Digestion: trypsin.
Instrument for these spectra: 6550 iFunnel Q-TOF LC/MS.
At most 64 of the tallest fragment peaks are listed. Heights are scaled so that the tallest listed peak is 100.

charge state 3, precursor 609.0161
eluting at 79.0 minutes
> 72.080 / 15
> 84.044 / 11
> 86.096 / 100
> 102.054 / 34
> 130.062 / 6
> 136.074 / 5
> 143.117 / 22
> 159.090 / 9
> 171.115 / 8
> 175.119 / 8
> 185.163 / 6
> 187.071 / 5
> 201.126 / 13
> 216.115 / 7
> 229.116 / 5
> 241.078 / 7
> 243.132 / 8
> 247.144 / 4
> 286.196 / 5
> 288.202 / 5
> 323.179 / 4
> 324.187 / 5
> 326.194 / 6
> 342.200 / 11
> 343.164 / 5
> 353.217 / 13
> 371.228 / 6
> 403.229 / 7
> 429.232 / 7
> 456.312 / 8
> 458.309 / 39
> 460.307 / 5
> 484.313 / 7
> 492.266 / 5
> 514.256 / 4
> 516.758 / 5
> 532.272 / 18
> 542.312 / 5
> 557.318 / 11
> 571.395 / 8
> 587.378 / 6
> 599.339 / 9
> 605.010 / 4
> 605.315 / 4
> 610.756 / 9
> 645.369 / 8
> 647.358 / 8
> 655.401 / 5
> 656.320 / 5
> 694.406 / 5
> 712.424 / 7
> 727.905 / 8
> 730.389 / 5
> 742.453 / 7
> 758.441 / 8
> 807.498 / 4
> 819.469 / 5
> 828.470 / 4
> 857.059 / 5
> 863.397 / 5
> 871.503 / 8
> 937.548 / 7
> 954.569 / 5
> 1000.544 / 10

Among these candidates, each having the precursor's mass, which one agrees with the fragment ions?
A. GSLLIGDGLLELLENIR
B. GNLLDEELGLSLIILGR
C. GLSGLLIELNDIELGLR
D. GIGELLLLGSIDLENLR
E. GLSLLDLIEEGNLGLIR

The answer is E.

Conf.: 0.99
Annotated peaks:
84.044 imm(E-H2O)
86.096 imm(L/I)
102.054 imm(E)
143.117 a2
171.115 b2
175.119 y1
187.071 int(EG)
201.126 int(LS)
229.116 int(LD)
243.132 int(IE)
286.196 y5^2
288.202 y2
342.200 int(LLD)
353.217 b4-H2O
371.228 b4
429.232 int(SLLD)
458.309 y4
484.313 b5
492.266 y9-NH3^2
557.318 y10^2
571.395 y5
599.339 b6
694.406 b7-H2O
712.424 b7
727.905 y13^2
742.453 y7
807.498 b8-H2O
819.469 y15-NH3^2
871.503 y8
954.569 b9
1000.544 y9